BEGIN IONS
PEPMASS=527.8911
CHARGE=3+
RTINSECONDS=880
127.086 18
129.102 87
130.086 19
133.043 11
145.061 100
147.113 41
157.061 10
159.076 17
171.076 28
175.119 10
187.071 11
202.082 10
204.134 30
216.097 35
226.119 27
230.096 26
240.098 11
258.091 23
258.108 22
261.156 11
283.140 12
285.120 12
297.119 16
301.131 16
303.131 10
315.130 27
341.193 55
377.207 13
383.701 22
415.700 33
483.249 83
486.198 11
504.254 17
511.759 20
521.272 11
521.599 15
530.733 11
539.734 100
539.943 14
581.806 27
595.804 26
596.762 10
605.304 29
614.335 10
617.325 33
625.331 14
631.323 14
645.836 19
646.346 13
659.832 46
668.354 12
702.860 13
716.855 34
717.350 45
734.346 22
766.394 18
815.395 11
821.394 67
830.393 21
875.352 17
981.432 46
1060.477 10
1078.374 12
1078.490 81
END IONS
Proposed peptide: SGASSNPC(cam)SETYHGK
ID confidence: 0.99
Mods: carbamidomethylation on C8; Formula: C63H96N20O26S; Theoretical neutral mass: 1580.6525 Da; Matched intensity: 35%; Species: Homo sapiens; Stretches of unproven order: S1-G2, P7-S9
Fragment ions:
129.10	y1-H2O
130.09	y1-NH3
133.04	immonium C(cam)
145.06	b2
147.11	y1
204.13	y2
216.10	b3
285.12	b4-H2O
303.13	b4
341.19	y3
486.20	b6-H2O
504.25	y4
530.73	y9-H2O++
539.73	y9++
596.76	y10++
605.30	y5
734.35	y6

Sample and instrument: This sample is of Homo sapiens origin. Frag. method: HCD.